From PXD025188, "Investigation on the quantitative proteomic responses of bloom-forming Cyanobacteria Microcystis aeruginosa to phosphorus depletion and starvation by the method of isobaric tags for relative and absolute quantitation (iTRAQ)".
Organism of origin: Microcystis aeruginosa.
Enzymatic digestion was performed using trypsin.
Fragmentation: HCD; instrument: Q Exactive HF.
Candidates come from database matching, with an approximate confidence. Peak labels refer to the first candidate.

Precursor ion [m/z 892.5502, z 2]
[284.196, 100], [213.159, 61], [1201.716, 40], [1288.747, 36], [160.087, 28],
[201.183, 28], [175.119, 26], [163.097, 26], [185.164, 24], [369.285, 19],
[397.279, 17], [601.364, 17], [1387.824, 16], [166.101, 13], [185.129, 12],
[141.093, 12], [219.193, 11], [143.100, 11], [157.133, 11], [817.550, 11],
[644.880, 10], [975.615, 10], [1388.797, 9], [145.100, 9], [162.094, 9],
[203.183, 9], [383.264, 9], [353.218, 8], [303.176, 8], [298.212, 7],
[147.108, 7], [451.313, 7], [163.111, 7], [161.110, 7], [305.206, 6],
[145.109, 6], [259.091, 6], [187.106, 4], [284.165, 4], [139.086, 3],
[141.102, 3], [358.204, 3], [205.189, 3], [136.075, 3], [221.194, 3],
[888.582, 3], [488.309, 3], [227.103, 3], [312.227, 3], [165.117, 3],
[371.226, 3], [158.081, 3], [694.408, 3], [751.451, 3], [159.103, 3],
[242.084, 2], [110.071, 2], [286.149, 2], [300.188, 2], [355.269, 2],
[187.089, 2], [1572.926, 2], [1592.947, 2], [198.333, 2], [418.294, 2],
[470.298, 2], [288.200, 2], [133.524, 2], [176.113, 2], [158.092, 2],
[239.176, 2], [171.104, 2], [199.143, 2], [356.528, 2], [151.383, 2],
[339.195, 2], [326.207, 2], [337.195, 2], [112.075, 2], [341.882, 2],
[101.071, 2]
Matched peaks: y1 +R at 175.119, y4 +PIK[+304.2054] at 817.550, y5 +A at 888.582, y6 +S at 975.615, y8 +PE at 1201.716, y8(2+) at 601.364, y9 +S at 1288.747, y9(2+) at 644.880, y10 +V at 1387.824, y10(2+) at 694.408, b2 +VI at 213.159, b3 +A at 284.196, b4 +I at 397.279, y1-NH3 at 158.092, b13-NH3 at 1592.947, a2 at 185.164, a4 at 369.285, int. IA-CO at 157.133, int. IA at 185.129, int. VS at 187.106, int. PE at 227.103, int. IAI at 298.212, int. IVS at 300.188, int. AIVS at 371.226
Putative peptide: VIAIVSPESAPIK[+304.2054]R
Estimated probability: 0.99
Runners-up: none in contention
Modified residues: an iTRAQ 8-plex tag on K13 | Elemental formula: C74[13C]7H142N21[15N]O22 | Backbone bonds with an ion: 9 of 13 | Protein's organism: Microcystis aeruginosa | Measured neutral mass: 1783.086 Da